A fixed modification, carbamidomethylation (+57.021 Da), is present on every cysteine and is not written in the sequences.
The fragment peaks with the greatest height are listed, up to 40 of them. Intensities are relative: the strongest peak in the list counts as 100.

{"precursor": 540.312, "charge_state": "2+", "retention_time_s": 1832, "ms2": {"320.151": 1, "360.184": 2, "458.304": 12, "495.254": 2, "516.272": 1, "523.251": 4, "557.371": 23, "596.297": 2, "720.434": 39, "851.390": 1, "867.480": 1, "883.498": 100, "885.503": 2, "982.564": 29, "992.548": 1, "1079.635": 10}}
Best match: PVYYVGILR
Confidence: 99%
Chemical formula: C53H82N12O12; Intensity explained: 91%; Backbone bonds with an ion: 5 of 8; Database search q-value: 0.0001; From protein: Uncharacterized protein (PDIGIT_LOCUS13697, A0A9W4XQG9); Protein positions: 2-10; Observed mass: 1078.609 Da
Peak identities:
y4+: 458.304
y5+: 557.371
y6+: 720.434
y7+: 883.498
y8+: 982.564
b4+: 523.251
a4+: 495.254

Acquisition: The analysed material came from Periconia digitata. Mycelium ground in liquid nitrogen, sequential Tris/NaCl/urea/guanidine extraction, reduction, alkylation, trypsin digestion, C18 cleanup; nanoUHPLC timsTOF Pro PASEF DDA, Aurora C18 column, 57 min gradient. Sample details: strain: Y3 (CNCM I-4278); material: mycelium. Enzymatic digestion was performed using trypsin. Instrument = timsTOF Pro.